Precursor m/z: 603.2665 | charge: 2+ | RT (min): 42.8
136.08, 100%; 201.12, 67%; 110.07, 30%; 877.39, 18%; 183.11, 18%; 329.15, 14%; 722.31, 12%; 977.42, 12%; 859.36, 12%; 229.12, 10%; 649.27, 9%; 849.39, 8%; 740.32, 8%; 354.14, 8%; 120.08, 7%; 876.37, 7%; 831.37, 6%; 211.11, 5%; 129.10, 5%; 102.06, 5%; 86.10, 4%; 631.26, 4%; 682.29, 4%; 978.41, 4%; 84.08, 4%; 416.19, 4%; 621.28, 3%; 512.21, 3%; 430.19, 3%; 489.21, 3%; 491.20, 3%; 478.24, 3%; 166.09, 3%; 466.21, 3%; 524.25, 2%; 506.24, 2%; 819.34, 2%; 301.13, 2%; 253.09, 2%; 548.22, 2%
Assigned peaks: immonium Y = 136.08 | a2 = 201.12 | immonium H = 110.07 | b8 = 877.39 | y2 = 329.15 | b7-H2O = 722.31 | y8 = 977.42 | b8-H2O = 859.36 | b2 = 229.12 | a8 = 849.39 | b7 = 740.32 | HTD internal = 354.14 | immonium F = 120.08 | y7 = 876.37 | b2-H2O = 211.11 | a1 = 102.06 | y5 = 682.29 | b8-H2O²⁺ = 430.19 | y8²⁺ = 489.21 | y1 = 166.09 | y3 = 466.21 | b5 = 524.25 | b5-H2O = 506.24 | y6 = 819.34 | HY internal = 301.13 | DH internal = 253.09
Candidate: EVTGHTDHYF [very strong, 99%]
Modifications: none; Theoretical neutral mass: 1204.5149 Da; Precursor error: +2.9 ppm; From protein: Cadherin EGF LAG seven-pass G-type receptor 3 (CELSR3, Q9NYQ7); Location: 2214-2223; Neutral mass: 1204.518 Da; Order not shown by the fragments: E1-V2, T6-D7

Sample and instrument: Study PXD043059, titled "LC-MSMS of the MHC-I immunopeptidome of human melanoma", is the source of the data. The sample is from Homo sapiens. Sample details: extract: MHC class I immunoprecipitated peptides. Take into account that no protease digestion was applied to these peptides. Spectra from orbitrap.